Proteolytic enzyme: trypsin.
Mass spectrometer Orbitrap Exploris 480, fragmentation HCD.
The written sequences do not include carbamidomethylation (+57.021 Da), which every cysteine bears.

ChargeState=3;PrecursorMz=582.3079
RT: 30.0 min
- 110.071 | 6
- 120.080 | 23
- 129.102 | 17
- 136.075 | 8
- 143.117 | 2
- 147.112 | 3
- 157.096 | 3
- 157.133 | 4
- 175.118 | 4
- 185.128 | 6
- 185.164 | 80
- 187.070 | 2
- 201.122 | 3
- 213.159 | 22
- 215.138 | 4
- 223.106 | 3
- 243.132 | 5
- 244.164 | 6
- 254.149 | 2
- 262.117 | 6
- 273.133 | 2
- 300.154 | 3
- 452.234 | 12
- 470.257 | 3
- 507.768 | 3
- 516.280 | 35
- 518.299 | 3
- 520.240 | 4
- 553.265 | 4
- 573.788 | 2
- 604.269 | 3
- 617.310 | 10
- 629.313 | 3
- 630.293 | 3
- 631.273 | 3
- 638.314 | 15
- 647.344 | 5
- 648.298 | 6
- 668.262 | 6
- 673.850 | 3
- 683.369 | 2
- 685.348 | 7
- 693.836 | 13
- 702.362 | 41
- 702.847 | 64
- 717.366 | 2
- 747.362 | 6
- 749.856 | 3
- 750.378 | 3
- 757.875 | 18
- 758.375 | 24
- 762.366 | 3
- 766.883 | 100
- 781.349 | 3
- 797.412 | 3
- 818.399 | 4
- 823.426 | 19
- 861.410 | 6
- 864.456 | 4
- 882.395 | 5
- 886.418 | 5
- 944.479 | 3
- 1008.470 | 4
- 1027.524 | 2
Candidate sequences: {"VIEGISDLRDETNRK": "confident"}
Mass error: -5.5 ppm | Share of listed intensity explained: 59% | Backbone bonds with an ion: 11 of 14 | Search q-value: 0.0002 | Precursor neutral mass: 1743.902 Da
Assigned peaks: y1 at 147.11, y4 at 518.30, y5 at 647.34, y6 at 762.37, y8 2+ at 516.28, y9 2+ at 573.79, y10 2+ at 617.31, y11 2+ at 673.85, y12 2+ at 702.36, y13 2+ at 766.88, y14 2+ at 823.43, b2 at 213.16, y1-H2O at 129.10, y8-NH3 2+ at 507.77, y13-H2O 2+ at 757.88, y13-NH3 2+ at 758.38, a2 at 185.16, internal-EG at 187.07, internal-IS at 201.12, internal-IE-CO at 215.14, internal-IE at 243.13, internal-IEG at 300.15